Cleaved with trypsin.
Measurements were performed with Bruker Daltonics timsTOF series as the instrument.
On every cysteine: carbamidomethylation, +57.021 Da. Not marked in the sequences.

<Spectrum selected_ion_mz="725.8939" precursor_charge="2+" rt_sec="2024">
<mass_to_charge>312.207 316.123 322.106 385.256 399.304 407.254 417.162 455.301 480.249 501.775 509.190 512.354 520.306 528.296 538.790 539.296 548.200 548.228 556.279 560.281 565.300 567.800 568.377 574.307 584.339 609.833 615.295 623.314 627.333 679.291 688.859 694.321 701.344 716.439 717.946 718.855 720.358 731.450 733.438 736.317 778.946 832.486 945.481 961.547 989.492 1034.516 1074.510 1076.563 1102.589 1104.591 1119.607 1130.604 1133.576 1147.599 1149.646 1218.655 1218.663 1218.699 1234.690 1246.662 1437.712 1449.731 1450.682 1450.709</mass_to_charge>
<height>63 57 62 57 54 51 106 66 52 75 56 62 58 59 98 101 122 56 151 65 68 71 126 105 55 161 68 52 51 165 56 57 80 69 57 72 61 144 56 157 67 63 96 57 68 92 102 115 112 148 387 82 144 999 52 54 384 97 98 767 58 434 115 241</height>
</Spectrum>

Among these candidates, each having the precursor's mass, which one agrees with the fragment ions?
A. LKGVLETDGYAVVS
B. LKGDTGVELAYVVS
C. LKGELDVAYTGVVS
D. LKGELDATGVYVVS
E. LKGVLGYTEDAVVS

Option E, LKGVLGYTEDAVVS.

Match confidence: 98%
Annotated peaks:
  568.377 b(6)
  731.450 b(7)
  832.486 b(8)
  961.547 b(9)
  1076.563 b(10)
  538.790 b(10) 2+
  1147.599 b(11)
  574.307 b(11) 2+
  1246.662 b(12)
  565.300 b(11)-H2O 2+
  1119.607 a(11)
  417.162 internal TEDA
  509.190 internal YTED
  539.296 b(10) 2+ isotope